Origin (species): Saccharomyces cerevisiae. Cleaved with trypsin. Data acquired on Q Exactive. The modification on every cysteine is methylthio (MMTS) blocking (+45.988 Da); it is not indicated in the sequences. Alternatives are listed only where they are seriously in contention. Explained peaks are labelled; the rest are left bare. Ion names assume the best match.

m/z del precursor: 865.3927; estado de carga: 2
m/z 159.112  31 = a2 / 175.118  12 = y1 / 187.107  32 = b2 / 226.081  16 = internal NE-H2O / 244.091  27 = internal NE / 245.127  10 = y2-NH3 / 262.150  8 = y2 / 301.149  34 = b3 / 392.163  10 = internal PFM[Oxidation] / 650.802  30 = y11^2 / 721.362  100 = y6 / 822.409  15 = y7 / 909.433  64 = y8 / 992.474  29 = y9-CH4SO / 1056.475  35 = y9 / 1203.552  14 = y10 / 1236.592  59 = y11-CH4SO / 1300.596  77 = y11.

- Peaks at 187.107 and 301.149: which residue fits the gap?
  Peak-to-peak difference 114.042; matches asparagine (N), residue mass 114.043.

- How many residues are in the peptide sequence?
  The peptide has 15 residues.

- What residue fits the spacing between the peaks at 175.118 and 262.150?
  Observed difference: 87.032. Matching residue: serine (S). Residue mass: 87.032.

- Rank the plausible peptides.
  {"SVNEPFM[Oxidation]STPNTFSR": "99%"}

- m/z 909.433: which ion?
  The signal at m/z 909.433 corresponds to y8, namely the last 8 residues (STPNTFSR), charge 1+.

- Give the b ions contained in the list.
  b2 and b3.